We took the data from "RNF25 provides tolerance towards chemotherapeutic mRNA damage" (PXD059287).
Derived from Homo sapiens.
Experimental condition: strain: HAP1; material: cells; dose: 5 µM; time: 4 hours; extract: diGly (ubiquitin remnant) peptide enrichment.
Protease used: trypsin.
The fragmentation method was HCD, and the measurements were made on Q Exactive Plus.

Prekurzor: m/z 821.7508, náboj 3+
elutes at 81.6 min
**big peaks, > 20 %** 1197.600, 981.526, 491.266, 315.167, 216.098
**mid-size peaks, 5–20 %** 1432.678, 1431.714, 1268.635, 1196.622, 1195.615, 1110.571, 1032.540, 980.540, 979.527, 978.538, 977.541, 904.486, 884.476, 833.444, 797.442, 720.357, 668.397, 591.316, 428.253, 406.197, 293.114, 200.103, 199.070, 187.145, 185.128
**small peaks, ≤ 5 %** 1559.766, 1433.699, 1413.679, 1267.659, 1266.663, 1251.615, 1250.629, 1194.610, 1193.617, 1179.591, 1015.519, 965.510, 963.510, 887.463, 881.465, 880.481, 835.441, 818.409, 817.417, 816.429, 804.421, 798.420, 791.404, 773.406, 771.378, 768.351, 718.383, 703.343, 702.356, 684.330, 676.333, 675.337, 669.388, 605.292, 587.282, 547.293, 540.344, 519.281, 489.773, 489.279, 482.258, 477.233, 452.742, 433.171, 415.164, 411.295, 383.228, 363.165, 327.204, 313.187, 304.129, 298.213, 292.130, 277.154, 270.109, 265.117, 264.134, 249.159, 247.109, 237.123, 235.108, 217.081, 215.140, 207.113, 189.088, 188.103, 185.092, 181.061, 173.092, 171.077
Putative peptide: TNVLYELAQYASEPSEQELLR[+10.0083]
Assignment confidence: firm
PTMs: a heavy SILAC label on R21; Molecular formula: C102[13C]6H169N23[15N]4O38; Calculated monoisotopic mass: 2462.2205 Da; Intensity explained: 78%; Bond coverage: 19 of 20; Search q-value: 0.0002; Neutral mass: 2462.231 Da; Stretches of unproven order: T1-N2
Fragment matches:
ion	m/z
internal PS	185.09
y1	185.13
a2	188.10
internal SE-CO	189.09
b2-NH3	199.07
internal AQ	200.10
internal YA-CO	207.11
b2	216.10
internal SE	217.08
internal YA	235.11
internal LY-CO	249.16
internal QY-CO	264.13
internal YE-CO	265.12
internal LY	277.15
internal QY	292.13
internal YE	293.11
y2	298.21
internal LAQ	313.19
b3	315.17
internal NVL	327.20
internal AQY	363.17
internal LYE	406.20
y3	411.30
b4	428.25
internal YELA	477.23
y8-H2O++	482.26
y8++	491.27
internal LYEL	519.28
y4	540.34
b5	591.32
y5	668.40
b6-H2O	702.36
b6-NH3	703.34
b6	720.36
y13-H2O++	771.38
y6	797.44
b7-NH3	816.43
b7	833.44
y7	884.48
b8-NH3	887.46
b8	904.49
y8-H2O	963.51
y8	981.53
b9-NH3	1015.52
b9	1032.54
y9	1110.57
y10-H2O	1179.59
b10	1195.62
b10 isotope	1196.62
y10	1197.60
y11-H2O	1250.63
y11-NH3	1251.62
y11	1268.64
y12-H2O	1413.68
y12	1431.71
y13	1559.77